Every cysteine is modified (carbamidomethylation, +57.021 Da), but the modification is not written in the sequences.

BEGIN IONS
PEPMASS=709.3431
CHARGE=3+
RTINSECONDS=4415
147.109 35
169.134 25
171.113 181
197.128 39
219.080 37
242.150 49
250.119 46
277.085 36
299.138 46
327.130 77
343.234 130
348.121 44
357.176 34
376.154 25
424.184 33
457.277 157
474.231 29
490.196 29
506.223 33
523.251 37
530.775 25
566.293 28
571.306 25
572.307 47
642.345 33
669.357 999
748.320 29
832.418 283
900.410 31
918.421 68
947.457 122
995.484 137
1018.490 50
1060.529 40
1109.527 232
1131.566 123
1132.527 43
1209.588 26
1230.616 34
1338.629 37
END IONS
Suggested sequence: GLADTLAM[+15.9949]EVNYYPDNPVK
How sure: near certain
Molecular formula: C94H144N22O32S; Monoisotopic mass: 2125.0038 Da; Share of listed intensity explained: 80%; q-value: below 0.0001; Taxon: Sordaria macrospora
Explained peaks: 169.134 internal PV-CO, 171.113 b2, 197.128 internal PV, 219.080 internal AM[+15.9949], 242.150 b3, 277.085 internal M[+15.9949]E, 327.130 internal PDN, 343.234 y3, 348.121 internal AM[+15.9949]E, 357.176 b4, 376.154 internal M[+15.9949]EV, 424.184 internal YYP, 457.277 y4, 490.196 internal M[+15.9949]EVN, 506.223 internal EVNY, 523.251 internal PDNPV, 571.306 b6, 572.307 y5, 642.345 b7, 669.357 y6, 832.418 y7, 900.410 b9-H2O, 918.421 b9, 995.484 y8, 1109.527 y9

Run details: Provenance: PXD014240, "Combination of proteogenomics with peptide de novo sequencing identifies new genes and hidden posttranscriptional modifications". Sample source (organism): Sordaria macrospora. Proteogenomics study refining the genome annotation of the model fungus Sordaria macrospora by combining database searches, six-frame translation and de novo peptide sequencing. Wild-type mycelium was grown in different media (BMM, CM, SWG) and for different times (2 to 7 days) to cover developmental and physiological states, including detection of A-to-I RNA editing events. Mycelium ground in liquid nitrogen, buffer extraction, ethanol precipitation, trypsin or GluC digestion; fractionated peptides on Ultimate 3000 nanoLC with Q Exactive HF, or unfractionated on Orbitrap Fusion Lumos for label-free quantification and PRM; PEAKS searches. Recorded for this sample: strain: R19027 (wild type); genotype: wild type; genome: PRJNA391581; material: mycelium; time: 7 days; medium: BMM liquid medium; method: trypsin digestion, pH 8. Enzymatic digestion was performed using trypsin.